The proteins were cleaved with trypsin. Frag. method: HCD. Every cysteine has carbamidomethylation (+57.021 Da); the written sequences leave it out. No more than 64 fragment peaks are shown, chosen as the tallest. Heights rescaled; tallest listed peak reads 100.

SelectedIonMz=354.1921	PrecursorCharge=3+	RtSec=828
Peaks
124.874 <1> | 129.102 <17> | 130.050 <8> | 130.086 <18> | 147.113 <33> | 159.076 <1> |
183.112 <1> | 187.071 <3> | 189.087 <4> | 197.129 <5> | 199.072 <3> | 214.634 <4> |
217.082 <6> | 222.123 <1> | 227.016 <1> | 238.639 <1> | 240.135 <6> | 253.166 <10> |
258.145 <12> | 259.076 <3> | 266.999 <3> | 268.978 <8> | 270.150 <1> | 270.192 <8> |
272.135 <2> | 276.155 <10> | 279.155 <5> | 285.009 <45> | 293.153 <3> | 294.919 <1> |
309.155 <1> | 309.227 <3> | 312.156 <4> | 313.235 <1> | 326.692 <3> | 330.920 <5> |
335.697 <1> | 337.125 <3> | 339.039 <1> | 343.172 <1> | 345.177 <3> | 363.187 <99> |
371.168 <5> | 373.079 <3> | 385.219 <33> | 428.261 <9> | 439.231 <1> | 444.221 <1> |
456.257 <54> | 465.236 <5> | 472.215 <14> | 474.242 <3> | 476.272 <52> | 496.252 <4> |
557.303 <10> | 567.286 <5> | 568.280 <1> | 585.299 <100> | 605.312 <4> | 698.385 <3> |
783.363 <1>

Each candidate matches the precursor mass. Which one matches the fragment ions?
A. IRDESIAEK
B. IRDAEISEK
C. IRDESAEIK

B, i.e. IRDAEISEK.

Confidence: 99%
Marked peaks: y1-H2O 129.10, y1-NH3 130.09, y1 147.11, int(DA-CO) 159.08, int(DA) 187.07, int(SE-CO) 189.09, int(SE-H2O) 199.07, int(SE) 217.08, y4++ 238.64, b2-NH3 253.17, y2-H2O 258.15, b2 270.19, int(RD) 272.14, y2 276.16, b5++ 293.15, int(RDA) 343.17, y3-H2O 345.18, y3 363.19, b3 385.22, a4 428.26, b4-NH3 439.23, b4 456.26, y8-H2O++ 465.24, int(RDAE) 472.22, y8++ 474.24, y4 476.27, a5 557.30, b5-H2O 567.29, b5 585.30, y5 605.31, b6 698.39